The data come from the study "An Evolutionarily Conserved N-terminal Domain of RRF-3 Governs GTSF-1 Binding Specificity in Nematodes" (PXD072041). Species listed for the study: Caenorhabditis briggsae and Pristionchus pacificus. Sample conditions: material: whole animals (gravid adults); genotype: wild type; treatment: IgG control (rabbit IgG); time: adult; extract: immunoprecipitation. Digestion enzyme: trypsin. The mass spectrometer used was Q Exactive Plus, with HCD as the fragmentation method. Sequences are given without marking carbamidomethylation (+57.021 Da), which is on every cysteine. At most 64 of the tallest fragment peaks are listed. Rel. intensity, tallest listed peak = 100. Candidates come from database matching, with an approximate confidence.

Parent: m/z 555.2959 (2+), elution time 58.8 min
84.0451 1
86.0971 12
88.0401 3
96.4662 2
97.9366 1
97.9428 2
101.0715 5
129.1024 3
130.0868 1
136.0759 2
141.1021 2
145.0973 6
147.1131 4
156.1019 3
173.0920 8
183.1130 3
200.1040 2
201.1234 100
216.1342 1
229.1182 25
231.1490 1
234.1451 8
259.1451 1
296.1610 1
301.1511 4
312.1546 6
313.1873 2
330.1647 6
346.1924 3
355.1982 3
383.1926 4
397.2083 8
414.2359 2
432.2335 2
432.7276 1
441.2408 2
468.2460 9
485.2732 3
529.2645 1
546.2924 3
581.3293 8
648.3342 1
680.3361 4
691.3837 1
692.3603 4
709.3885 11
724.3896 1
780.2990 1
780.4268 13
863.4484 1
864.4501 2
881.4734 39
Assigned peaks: {"a2": 201.12, "y8": 881.47, "b2": 229.12, "y7": 780.43, "Imm-L/I": 86.10, "y6": 709.39, "y4": 468.25, "y5": 581.33, "y2": 234.15, "y3": 397.21, "int. TA": 173.09, "b3-18": 312.15, "b3": 330.16, "int. TA-28": 145.10, "Imm-Q": 101.07, "b4-18": 383.19, "y6-17": 692.36, "y1": 147.11, "int. TAQ": 301.15, "parent-18(2+)": 546.29, "a1": 88.04, "y6-18(2+)": 346.19, "y1-18": 129.10, "y6(2+)": 355.20, "Imm-Y": 136.08, "y8(2+)": 441.24, "int. ITAQ": 414.24, "int. AQI": 313.19, "int. AQ": 200.10, "y8-17": 864.45, "y8-18(2+)": 432.23, "y8-17(2+)": 432.73, "y6-18": 691.38, "y1-17": 130.09, "y2-18": 216.13, "b5": 529.26, "Imm-Q-17": 84.05}
Best hit: DITAQIAYSK 99%
Modified residues: none; Elemental formula: C49H80N12O17; Theoretical neutral mass: 1108.5764 Da; Cleavages seen: 8 of 9; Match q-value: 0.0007; Protein match: Large ribosomal subunit protein uL18 (WBGene00112017, A0A454XMG8); Position in protein: 59-68; Taxon: Pristionchus pacificus